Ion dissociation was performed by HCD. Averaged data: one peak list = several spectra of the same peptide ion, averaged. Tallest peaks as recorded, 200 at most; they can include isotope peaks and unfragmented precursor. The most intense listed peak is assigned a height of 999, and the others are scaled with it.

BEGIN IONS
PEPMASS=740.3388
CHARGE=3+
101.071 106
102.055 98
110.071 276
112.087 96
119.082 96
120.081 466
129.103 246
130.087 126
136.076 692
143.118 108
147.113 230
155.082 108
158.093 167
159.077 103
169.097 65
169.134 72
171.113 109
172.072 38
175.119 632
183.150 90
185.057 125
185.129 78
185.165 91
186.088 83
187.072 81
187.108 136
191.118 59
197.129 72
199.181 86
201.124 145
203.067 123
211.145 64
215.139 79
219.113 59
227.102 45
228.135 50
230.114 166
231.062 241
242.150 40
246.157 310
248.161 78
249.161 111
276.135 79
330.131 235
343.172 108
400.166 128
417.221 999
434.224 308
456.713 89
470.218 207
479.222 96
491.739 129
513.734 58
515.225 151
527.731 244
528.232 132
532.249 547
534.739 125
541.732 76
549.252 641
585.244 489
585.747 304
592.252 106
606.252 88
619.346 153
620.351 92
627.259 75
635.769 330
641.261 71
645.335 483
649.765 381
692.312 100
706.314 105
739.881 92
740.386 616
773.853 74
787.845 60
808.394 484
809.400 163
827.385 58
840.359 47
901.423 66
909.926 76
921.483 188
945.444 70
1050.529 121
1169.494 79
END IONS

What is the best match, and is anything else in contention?
DDVAFQIINDELYLDGNAR with a potassium ion in place of a proton (+37.956 Da); the site is not settled
Probability correct: 0.99

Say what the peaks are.
417.221 is y4; 136.076 is Y immonium; 175.119 is y1; 532.249 is y5; 808.394 is y7; 645.335 is y6; 120.081 is F immonium; 246.157 is y2; 231.062 is b2; 330.131 is b3; 921.483 is y8; 158.093 is y1-17; 809.400 is y7 13C; 515.225 is y5-17; 203.067 is a2; 1050.529 is y9; 171.113 is internal-VA; 343.172 is y3-17; 143.118 is internal-VA-28; 101.071 is Q immonium; 102.055 is E immonium; 112.087 is R-17 immonium; 186.088 is internal-NA; 1169.494 is b10; 276.135 is internal-FQ; 909.926 is y15^2+; 945.444 is y16^2+; 219.113 is internal-AF; 191.118 is internal-AF-28; 827.385 is y14-18^2+; 228.135 is internal-IN; 242.150 is internal-QI; 172.072 is internal-GN

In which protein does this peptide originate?
Glutamate decarboxylase alpha (gadA, P69908), residues 39 to 57 (shared; other genes: 1).